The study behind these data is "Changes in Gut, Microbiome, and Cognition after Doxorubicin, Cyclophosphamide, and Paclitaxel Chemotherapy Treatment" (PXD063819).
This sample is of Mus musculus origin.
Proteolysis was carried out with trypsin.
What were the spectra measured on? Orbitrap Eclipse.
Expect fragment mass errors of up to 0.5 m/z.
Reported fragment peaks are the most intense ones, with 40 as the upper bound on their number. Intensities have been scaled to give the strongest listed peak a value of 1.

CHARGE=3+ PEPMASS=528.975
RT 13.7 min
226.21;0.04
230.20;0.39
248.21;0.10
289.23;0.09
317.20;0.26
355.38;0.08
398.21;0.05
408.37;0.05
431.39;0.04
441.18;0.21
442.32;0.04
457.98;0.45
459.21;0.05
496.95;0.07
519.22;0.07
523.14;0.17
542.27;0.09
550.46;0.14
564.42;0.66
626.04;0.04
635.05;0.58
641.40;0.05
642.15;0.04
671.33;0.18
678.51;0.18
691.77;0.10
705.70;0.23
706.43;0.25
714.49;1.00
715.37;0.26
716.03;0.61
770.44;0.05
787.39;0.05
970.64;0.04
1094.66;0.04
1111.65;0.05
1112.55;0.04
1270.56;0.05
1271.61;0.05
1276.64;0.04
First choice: (+229.16)-SPQEVK(+229.16)PGER
Chance of being right: 0.99
Modified residues: a TMT 6/10/11-plex tag on the N-terminus and a TMT 6/10/11-plex tag on K6 | Theoretical neutral mass: 1583.9037 Da | Bonds covered: 7 of 9 | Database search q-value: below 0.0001 | Protein match: Disintegrin and metalloproteinase domain-containing protein 17 (Adam17, Q9Z0F8) | Organism: Mus musculus | Observed mass: 1583.903 Da | Stretches of unproven order: P2-Q3, P7-G8
Annotation: 289.23 a1; 317.20 b1; 408.37 y5²⁺; 441.18 y4-NH3; 442.32 y4-NH3 13C; 457.98 y6²⁺; 523.14 precursor-H2O³⁺; 542.27 b3; 564.42 b6²⁺; 626.04 y9-H2O²⁺; 635.05 y9²⁺; 641.40 b8²⁺; 671.33 b4; 705.70 b9²⁺; 770.44 b5